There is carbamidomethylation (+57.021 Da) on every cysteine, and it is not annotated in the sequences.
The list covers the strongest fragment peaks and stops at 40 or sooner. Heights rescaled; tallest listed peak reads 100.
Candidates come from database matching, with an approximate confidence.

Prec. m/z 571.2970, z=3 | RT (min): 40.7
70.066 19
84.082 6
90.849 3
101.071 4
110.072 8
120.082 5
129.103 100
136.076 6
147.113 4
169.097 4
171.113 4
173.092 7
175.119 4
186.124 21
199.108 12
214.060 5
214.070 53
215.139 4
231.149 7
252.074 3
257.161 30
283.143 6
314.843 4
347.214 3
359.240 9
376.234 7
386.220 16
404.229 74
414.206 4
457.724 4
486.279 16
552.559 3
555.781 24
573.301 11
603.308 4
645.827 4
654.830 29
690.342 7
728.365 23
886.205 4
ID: AGKFPTPVSHSEDLAR 99%
Modifications: none; Mass error: +0.1 ppm; Backbone bonds with an ion: 9 of 15; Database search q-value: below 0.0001; Protein match: Ribosomal protein (CNAG_02144, J9VQI1); Neutral mass: 1710.869 Da; Order not shown by the fragments: A1-K3, P5-T6, P7-V8, E12-D13, L14-A15
Peak assignments: b4 = 404.229 | b3 = 257.161 | y12(2+) = 654.830 | y10(2+) = 555.781 | y13(2+) = 728.365 | internal-GK = 186.124 | P immonium = 70.066 | b4-H2O = 386.220 | internal-PT = 199.108 | y3 = 359.240 | H immonium = 110.072 | a4 = 376.234 | y6 = 690.342 | K-NH3 immonium = 84.082 | F immonium = 120.082 | y1 = 175.119 | y12-H2O(2+) = 645.827 | a2 = 101.071 | y5 = 603.308 | y7(2+) = 414.206 | internal-PT-CO = 171.113 | y8(2+) = 457.724

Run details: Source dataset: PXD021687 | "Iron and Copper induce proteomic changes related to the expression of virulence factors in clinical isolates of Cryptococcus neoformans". Source species: Cryptococcus neoformans VNI. Cells were broken by bead beating in lysis buffer and the cytoplasmic extract was cleaned on a concentrator gel. Proteins were reduced, alkylated and digested in-gel with trypsin. Label-free nanoLC-MS/MS was run on an EASY-nLC1000 with a Q Exactive HF. Sample conditions: strain: clinical isolate 2807 (VNI); material: cytoplasmic protein extract of yeast cells; medium: minimal medium. Digestion protease: trypsin. The peptides were measured on Q Exactive HF.